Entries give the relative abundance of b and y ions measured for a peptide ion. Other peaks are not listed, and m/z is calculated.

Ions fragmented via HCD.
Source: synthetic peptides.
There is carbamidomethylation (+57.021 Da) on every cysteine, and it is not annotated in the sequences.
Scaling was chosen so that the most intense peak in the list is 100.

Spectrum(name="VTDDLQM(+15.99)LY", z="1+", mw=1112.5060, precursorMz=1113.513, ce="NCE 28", ions={182.081: (2, "y1"), 201.123: (15, "b2"), 295.165: (23, "y2"), 316.150: (9, "b3"), 431.177: (63, "b4"), 442.201: (41, "y3"), 544.261: (56, "b5"), 570.259: (39, "y4"), 672.320: (86, "b6"), 683.343: (6, "y5"), 819.355: (100, "b7"), 913.397: (1, "y7"), 932.439: (39, "b8"), 1014.445: (2, "y8")})

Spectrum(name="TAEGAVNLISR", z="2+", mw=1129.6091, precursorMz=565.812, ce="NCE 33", ions={173.092: (92, "b2"), 175.119: (10, "y1"), 262.151: (27, "y2"), 302.135: (13, "b3"), 351.219: (2, "y6++"), 359.156: (5, "b4"), 375.235: (24, "y3"), 430.193: (6, "b5"), 479.769: (2, "y9++"), 488.319: (21, "y4"), 515.288: (1, "y10++"), 529.262: (2, "b6"), 602.362: (68, "y5"), 701.430: (54, "y6"), 756.389: (1, "b8"), 772.468: (23, "y7"), 829.489: (100, "y8"), 958.532: (80, "y9"), 1029.569: (5, "y10")})

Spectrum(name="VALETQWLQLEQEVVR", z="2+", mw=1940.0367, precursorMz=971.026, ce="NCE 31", ions={171.113: (24, "b2"), 175.119: (20, "y1"), 274.187: (16, "y2"), 284.197: (20, "b3"), 373.256: (14, "y3"), 413.239: (16, "b4"), 502.298: (14, "y4"), 514.287: (8, "b5"), 630.357: (29, "y5"), 642.346: (19, "b6"), 650.356: (3, "y10++"), 759.400: (48, "y6"), 828.425: (17, "b7"), 829.431: (6, "y13++"), 872.484: (56, "y7"), 941.509: (9, "b8"), 1000.542: (95, "y8"), 1069.568: (5, "b9"), 1113.626: (100, "y9"), 1182.652: (4, "b10"), 1299.706: (85, "y10"), 1427.764: (25, "y11"), 1528.812: (24, "y12"), 1657.854: (5, "y13")})